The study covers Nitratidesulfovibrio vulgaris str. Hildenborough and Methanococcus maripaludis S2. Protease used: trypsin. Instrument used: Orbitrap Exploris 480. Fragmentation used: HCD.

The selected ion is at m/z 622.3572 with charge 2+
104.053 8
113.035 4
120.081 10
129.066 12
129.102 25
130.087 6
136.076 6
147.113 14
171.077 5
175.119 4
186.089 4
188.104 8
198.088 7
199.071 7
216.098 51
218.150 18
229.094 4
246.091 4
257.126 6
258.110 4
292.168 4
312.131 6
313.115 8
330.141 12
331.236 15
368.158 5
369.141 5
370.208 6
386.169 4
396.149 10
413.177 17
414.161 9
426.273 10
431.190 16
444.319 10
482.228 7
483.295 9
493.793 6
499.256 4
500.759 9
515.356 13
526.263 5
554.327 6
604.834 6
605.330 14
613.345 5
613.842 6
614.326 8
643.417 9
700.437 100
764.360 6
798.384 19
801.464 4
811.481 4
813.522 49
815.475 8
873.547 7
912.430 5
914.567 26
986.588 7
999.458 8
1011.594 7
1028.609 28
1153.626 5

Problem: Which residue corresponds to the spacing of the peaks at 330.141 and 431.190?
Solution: The residue matching the gap of 101.049 is threonine (T), residue mass 101.048.

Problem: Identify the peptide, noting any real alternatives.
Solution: TNNTIGQALLAK
Reliability: almost certain, 99%

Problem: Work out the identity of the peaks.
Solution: 700.44 is y7; 216.10 is b2; 813.52 is y8; 1028.61 is y10; 914.57 is y9; 129.10 is y1-18; 218.15 is y2; 413.18 is b4-18; 431.19 is b4; 331.24 is y3; 147.11 is y1; 515.36 is y5; 330.14 is b3; 444.32 is y4; 426.27 is internal-QALL; 414.16 is b4-17; 643.42 is y6; 313.12 is b3-17; 188.10 is a2; 1011.59 is y10-17; 199.07 is b2-17; 198.09 is b2-18; 370.21 is internal-IGQA; 312.13 is b3-18; 613.84 is prec-17^2; 130.09 is y1-17; 257.13 is internal-GQA; 526.26 is b5-18; 613.35 is prec-18^2; 229.09 is internal-NN; 186.09 is internal-GQ

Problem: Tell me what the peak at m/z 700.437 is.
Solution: It is y7 at m/z 700.437: the last 7 residues (GQALLAK), charge 1+.

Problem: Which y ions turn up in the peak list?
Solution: y1, y2, y3, y4, y5, y6, y7, y8, y9 and y10.

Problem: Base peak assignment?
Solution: m/z 700.437 = y7; the last 7 residues (GQALLAK), charge 1+.